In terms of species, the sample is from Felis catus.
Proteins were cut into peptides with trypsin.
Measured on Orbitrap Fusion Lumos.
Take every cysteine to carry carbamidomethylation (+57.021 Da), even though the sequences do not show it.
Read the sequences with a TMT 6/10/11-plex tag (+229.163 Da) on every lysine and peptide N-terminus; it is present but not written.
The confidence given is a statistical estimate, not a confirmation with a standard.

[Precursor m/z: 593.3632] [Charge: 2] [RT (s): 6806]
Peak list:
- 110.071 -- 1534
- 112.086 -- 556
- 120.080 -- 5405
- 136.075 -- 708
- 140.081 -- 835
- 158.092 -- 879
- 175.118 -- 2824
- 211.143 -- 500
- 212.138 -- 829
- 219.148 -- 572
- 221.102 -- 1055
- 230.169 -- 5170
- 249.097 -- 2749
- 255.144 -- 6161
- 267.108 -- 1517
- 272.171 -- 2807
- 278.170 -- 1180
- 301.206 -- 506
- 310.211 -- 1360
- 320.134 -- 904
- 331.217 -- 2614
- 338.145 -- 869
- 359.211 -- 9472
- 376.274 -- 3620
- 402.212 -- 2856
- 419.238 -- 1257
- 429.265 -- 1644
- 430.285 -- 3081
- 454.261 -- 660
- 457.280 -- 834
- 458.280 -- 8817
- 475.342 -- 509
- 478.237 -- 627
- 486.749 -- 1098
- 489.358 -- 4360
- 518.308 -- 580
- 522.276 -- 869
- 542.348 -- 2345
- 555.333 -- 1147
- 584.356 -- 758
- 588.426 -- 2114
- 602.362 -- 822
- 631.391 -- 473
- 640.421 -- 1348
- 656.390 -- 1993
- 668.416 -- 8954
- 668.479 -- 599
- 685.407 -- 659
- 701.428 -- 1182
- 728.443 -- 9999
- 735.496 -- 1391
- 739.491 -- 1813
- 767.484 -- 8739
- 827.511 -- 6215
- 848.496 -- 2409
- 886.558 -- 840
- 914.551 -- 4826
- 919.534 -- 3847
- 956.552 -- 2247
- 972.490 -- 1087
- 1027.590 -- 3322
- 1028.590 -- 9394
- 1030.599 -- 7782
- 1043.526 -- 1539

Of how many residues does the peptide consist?
The peptide has 8 residues.

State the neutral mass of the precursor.
1184.712 Da [(m/z − 1.00728) × 2].

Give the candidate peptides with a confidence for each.
EVPLVFPR, high, 99%

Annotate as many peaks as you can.
728.443 is y6, 359.211 is b1, 668.416 is b4, 458.280 is b2, 767.484 is b5, 827.511 is y7, 255.144 is y2-NH3, 120.080 is immonium F, 230.169 is tag ion, 914.551 is b6, 430.285 is a2, 402.212 is y3-NH3, 175.118 is y1, 272.171 is y2, 331.217 is a1, 739.491 is a5, 310.211 is int(VPL), 640.421 is a4, 419.238 is y3, 555.333 is b3, 158.092 is y1-NH3, 886.558 is a6, 457.280 is int(PLVF), 584.356 is precursor-H2O²⁺, 518.308 is y4, 112.086 is immonium R-NH3, 211.143 is int(PL), 631.391 is y5

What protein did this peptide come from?
HotDog ACOT-type domain-containing protein (ACOT9, A0ABI7VY20), residues 410 to 417.

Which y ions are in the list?
y1, y2, y3, y4, y5, y6 and y7.

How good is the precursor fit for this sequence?
Error -0.2 ppm vs. calculated m/z 593.3633.

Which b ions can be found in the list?
b1, b2, b3, b4, b5 and b6.